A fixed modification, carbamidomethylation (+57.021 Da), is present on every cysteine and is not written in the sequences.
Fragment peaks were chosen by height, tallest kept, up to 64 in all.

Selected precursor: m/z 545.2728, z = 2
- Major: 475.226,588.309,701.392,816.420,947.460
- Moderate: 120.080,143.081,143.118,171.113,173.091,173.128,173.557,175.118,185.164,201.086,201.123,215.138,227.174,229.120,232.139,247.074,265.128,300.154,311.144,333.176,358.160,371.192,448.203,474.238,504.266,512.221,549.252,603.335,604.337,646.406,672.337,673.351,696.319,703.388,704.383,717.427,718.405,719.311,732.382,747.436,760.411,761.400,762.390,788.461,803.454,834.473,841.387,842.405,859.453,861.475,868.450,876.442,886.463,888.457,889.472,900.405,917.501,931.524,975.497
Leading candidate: AAMDLINEGR 0.99
Molecular formula: C44H76N14O16S; Calculated monoisotopic mass: 1088.5284 Da; Bond coverage: 7 of 9; From protein: Phosphoenolpyruvate carboxykinase [GTP] (pckG, A0A0V8RYG4); Observed mass: 1088.531 Da; Peptide ends: one end was not made by the enzyme; Residues the ladder does not order: N7-E8
Peak assignments: 143.081 = b2 | 175.118 = y1 | 232.139 = y2 | 474.238 = y8^2+ | 475.226 = y4 | 588.309 = y5 | 701.392 = y6 | 816.420 = y7 | 947.460 = y8

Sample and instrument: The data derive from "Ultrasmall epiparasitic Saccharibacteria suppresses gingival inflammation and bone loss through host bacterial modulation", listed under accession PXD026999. In terms of species, the sample is from Schaalia odontolytica. The study asks how association with the ultrasmall epibiont Saccharibacteria (TM7) changes its host bacterium Schaalia odontolytica XH001 and its ability to induce periodontal inflammation. Cell wall proteomes of XH001 cultures with and without the TM7 epibiont (5 biological replicates each) were compared by nanoLC-MS/MS. Sample details: material: cell wall; medium: brain heart infusion (BHI) broth; time: 24 h growth; extract: mutanolysin-released cell wall proteins. For digestion, trypsin was used. The peptides were measured on Orbitrap Fusion.